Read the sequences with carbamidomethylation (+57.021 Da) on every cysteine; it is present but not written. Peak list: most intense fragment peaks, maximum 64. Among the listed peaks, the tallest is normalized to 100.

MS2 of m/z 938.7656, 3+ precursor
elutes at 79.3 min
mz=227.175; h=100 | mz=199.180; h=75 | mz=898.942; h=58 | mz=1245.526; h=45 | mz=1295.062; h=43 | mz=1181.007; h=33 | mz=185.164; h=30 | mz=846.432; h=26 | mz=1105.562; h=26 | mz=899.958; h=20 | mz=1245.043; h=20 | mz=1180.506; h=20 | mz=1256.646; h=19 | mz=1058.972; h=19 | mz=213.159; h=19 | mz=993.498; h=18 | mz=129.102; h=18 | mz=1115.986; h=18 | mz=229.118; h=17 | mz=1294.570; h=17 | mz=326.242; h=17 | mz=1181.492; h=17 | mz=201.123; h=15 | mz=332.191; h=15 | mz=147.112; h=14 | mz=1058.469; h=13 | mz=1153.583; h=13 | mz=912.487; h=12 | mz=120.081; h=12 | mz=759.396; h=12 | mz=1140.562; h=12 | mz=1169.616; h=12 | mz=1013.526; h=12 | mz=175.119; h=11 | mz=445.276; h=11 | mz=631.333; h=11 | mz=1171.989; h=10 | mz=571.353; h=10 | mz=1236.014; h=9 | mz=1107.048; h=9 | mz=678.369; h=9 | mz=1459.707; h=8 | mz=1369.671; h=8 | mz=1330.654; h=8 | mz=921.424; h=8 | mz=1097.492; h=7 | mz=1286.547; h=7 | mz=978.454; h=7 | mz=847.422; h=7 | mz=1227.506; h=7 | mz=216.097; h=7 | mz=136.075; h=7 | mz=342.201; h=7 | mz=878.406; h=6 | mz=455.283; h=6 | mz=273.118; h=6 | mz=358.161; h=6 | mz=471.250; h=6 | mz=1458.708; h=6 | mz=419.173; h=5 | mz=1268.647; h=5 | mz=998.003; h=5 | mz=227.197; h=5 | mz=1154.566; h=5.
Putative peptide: LLVEEDCNSNGAEDKFFSGAGELGQK
Match confidence: 0.99
Lower-ranked matches: none
Mods: only the fixed ones
Calculated mass: 2813.2814 Da
Error: -2.3 ppm
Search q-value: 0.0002
Neutral mass: 2813.275 Da
Residues the ladder does not order: S9-D14, G19-A20, G21-E22, G24-Q25
Matched peaks: 147.112 y1 | 332.191 y3 | 445.276 y4 | 631.333 y6 | 759.396 y8 | 846.432 y9 | 993.498 y10 | 1140.562 y11 | 1268.647 y12 | 921.424 y18²⁺ | 978.454 y19²⁺ | 1058.469 y20²⁺ | 1115.986 y21²⁺ | 1180.506 y22²⁺ | 1245.043 y23²⁺ | 1294.570 y24²⁺ | 227.175 b2 | 326.242 b3 | 455.283 b4 | 129.102 y1-H2O | 1171.989 y22-NH3²⁺ | 1236.014 y23-H2O²⁺ | 199.180 a2 | 185.164 int(LV-CO) | 201.123 int(VE-CO) | 213.159 int(LV) | 216.097 int(SGA) | 229.118 int(VE) | 273.118 int(SGAG) | 342.201 int(LVE) | 358.161 int(VEE) | 120.081 immonium F | 1058.972 y20²⁺+i | 1181.007 y22²⁺+i | 1295.062 y24²⁺+i

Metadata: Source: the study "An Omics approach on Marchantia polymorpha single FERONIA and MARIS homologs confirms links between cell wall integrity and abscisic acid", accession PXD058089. This one is from Marchantia polymorpha. The sample: run type: fraction series; material: thallus with rhizoids; pooled conditions: Tak-1, Tak-2, Mpfer-1, Mpmri-1; extract: strong cation exchange fractionation; fraction: SCX fraction 6. Cleaved with trypsin. Spectra were recorded on Q Exactive Plus using HCD fragmentation.